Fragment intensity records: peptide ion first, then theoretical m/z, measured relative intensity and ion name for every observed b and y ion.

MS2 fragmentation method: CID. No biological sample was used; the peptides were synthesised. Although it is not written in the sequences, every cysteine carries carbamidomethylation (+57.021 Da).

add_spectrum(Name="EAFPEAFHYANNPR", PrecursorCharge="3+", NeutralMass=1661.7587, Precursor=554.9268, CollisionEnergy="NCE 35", peak_list=[(175.1190, 139, "y1"), (201.0870, 931, "b2"), (250.6324, 64, "y4++"), (272.1717, 316, "y2"), (348.1554, 1550, "b3"), (367.6826, 446, "y6++"), (386.2146, 222, "y3"), (445.2082, 263, "b4"), (500.2576, 1377, "y4"), (571.2947, 651, "y5"), (574.2507, 324, "b5"), (582.2615, 449, "b10++"), (609.7861, 6313, "y10++"), (639.2829, 305, "b11++"), (645.2878, 136, "b6"), (696.3044, 119, "b12++"), (731.8467, 10000, "y12++"), (734.3580, 807, "y6"), (767.3653, 336, "y13++"), (792.3563, 56, "b7"), (871.4169, 57, "y7"), (929.4152, 28, "b8"), (1018.4854, 65, "y8"), (1089.5225, 18, "y9")])

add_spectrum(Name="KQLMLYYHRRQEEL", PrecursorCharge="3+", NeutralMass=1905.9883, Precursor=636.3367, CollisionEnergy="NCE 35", peak_list=[(251.1463, 3, "b4++"), (257.1608, 75, "b2"), (261.1445, 16, "y2"), (370.2449, 78, "b3"), (389.2200, 41, "b6++"), (390.1871, 28, "y3"), (415.7276, 54, "y6++"), (484.2570, 151, "y7++"), (501.2854, 51, "b4"), (518.2457, 121, "y4"), (539.2811, 53, "b8++"), (565.7887, 129, "y8++"), (614.3694, 402, "b5"), (617.3317, 416, "b9++"), (647.3204, 290, "y9++"), (674.3468, 71, "y5"), (695.3823, 81, "b10++"), (703.8624, 409, "y10++"), (759.4116, 183, "b11++"), (769.3826, 1768, "y11++"), (777.4327, 52, "b6"), (823.9329, 141, "b12++"), (825.9247, 6323, "y12++"), (830.4479, 105, "y6"), (888.4541, 566, "b13++"), (889.9540, 10000, "y13++"), (940.4961, 29, "b7"), (967.5068, 24, "y7"), (1077.5551, 23, "b8"), (1389.7572, 7, "b10"), (1406.7175, 3, "y10"), (1537.7581, 2, "y11")])

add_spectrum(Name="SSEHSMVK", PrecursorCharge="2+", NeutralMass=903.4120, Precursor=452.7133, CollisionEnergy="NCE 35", peak_list=[(147.1128, 3386, "y1"), (175.0713, 1606, "b2"), (221.0901, 201, "b4++"), (246.1812, 1799, "y2"), (264.6061, 9, "b5++"), (301.1600, 2063, "y5++"), (304.1139, 434, "b3"), (330.1263, 118, "b6++"), (365.6812, 4551, "y6++"), (377.2217, 1445, "y3"), (379.6605, 159, "b7++"), (409.1973, 7822, "y7++"), (441.1729, 2703, "b4"), (464.2537, 5586, "y4"), (528.2049, 1232, "b5"), (601.3126, 9702, "y5"), (659.2454, 2959, "b6"), (730.3552, 7090, "y6"), (758.3138, 10000, "b7"), (817.3873, 452, "y7")])

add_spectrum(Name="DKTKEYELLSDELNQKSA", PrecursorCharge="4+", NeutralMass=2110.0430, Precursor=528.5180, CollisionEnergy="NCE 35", peak_list=[(153.0946, 1, "y3++"), (173.0921, 4, "b3++"), (177.0870, 135, "y2"), (201.4430, 66, "b5+++"), (217.1239, 38, "y4++"), (237.1396, 9, "b4++"), (244.1292, 47, "b2"), (274.1454, 435, "y5++"), (305.1819, 242, "y3"), (330.6874, 478, "y6++"), (336.5063, 55, "b8+++"), (345.1768, 24, "b3"), (374.2010, 74, "b9+++"), (383.1925, 33, "b6++"), (395.2087, 102, "y7++"), (403.2117, 32, "b10+++"), (433.2405, 608, "y4"), (441.5540, 61, "b11+++"), (447.7138, 90, "b7++"), (473.2718, 57, "b4"), (484.5682, 844, "b12+++"), (496.2382, 129, "y9++"), (504.2558, 269, "b8++"), (522.2629, 14, "b13+++"), (547.2834, 2896, "y5"), (552.7802, 57, "y10++"), (560.2772, 150, "b14+++"), (560.7979, 1057, "b9++"), (589.6318, 179, "y15+++"), (602.3144, 55, "b5"), (602.9634, 449, "b15+++"), (604.3139, 552, "b10++"), (609.3223, 64, "y11++"), (660.3675, 391, "y6"), (661.8273, 820, "b11++"), (666.0126, 135, "y17+++"), (726.3486, 10000, "b12++"), (755.3752, 27, "y13++"), (765.3777, 29, "b6"), (782.8907, 1525, "b13++"), (789.4101, 12, "y7"), (839.9122, 228, "b14++"), (894.4203, 46, "b7"), (903.9415, 568, "b15++"), (904.4371, 568, "y8"), (934.4678, 5, "y16++"), (967.9889, 104, "b16++"), (991.4691, 1, "y9"), (998.5153, 1, "y17++"), (1007.5044, 10, "b8"), (1011.5049, 1, "b17++"), (1104.5531, 2, "y10"), (1120.5885, 14, "b9"), (1207.6205, 1, "b10"), (1451.6901, 4, "b12")])

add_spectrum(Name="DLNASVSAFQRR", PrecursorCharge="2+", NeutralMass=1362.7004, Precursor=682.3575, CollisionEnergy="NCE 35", peak_list=[(229.1183, 74, "b2"), (331.2201, 15, "y2"), (343.1612, 251, "b3"), (382.7117, 60, "y6++"), (414.1983, 171, "b4"), (432.2459, 73, "y7++"), (459.2786, 31, "y3"), (475.7620, 183, "y8++"), (501.2303, 99, "b5"), (511.2805, 330, "y9++"), (568.3020, 299, "y10++"), (595.3016, 31, "b11++"), (600.2988, 40, "b6"), (606.3470, 73, "y4"), (624.8440, 10000, "y11++"), (677.3842, 15, "y5"), (687.3308, 27, "b7"), (758.3679, 22, "b8"), (764.4162, 146, "y6"), (863.4846, 58, "y7"), (905.4363, 30, "b9"), (950.5167, 66, "y8"), (1021.5538, 23, "y9"), (1135.5967, 26, "y10"), (1189.5961, 426, "b11")])

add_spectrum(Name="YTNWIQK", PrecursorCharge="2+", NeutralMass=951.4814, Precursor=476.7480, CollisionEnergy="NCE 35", peak_list=[(147.1128, 448, "y1"), (265.1183, 2581, "b2"), (275.1714, 573, "y2"), (344.6925, 116, "y5++"), (379.1612, 292, "b3"), (388.2554, 854, "y3"), (395.2163, 263, "y6++"), (565.2405, 558, "b4"), (574.3348, 1318, "y4"), (678.3246, 666, "b5"), (688.3777, 10000, "y5"), (789.4254, 2223, "y6"), (806.3832, 1240, "b6")])